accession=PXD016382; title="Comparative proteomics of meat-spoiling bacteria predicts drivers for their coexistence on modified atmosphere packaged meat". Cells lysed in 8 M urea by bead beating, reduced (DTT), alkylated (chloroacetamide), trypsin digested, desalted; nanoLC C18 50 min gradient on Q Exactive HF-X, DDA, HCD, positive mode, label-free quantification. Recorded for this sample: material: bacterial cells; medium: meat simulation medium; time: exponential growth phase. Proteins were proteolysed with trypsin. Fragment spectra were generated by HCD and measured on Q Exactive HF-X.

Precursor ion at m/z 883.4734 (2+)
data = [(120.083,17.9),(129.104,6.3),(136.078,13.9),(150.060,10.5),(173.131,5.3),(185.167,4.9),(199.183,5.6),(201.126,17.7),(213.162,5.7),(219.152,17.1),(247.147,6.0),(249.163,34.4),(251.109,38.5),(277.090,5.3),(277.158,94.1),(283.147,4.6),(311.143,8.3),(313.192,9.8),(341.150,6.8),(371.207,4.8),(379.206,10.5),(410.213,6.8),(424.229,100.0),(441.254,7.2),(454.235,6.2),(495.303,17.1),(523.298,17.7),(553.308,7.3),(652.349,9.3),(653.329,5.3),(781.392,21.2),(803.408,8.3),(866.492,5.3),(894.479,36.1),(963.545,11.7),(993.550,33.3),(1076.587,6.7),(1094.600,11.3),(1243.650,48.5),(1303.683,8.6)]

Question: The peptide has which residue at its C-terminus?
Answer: It is methionine (M).

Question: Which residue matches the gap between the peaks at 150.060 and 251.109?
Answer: The peaks are 101.049 apart, matching threonine (T) with residue mass 101.048.

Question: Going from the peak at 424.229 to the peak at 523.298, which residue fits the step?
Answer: Observed difference: 99.069. Matching residue: valine (V). Residue mass: 99.068.

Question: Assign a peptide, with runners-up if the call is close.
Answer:
- IYFVPSKQPDQIVTM (prob. 99%)

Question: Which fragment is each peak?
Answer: 120.083 Imm-F | 136.078 Imm-Y | 150.060 y1 | 173.131 int(VT-28) | 185.167 int(IV-28) | 201.126 int(VT) | 213.162 int(IV) | 219.152 int(FV-28) | 247.147 int(FV) | 249.163 a2 | 251.109 y2 | 277.158 b2 | 283.147 int(YF-28) | 311.143 int(YF) | 313.192 int(PSK) | 341.150 int(QPD) | 410.213 int(YFV) | 424.229 b3 | 441.254 int(PSKQ) | 454.235 int(PDQI) | 495.303 a4 | 523.298 b4 | 553.308 int(PDQIV) | 652.349 b11(2+) | 653.329 int(PSKQPD) | 803.408 y7 | 963.545 b8 | 1243.650 y11 | 1303.683 b11

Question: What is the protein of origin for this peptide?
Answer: PhnD/SsuA/transferrin family substrate-binding protein (KII88_00575, A0AB35FXA4, Leuconostoc gelidum), residues 43 to 57; the same sequence is also encoded elsewhere (other genes: 1).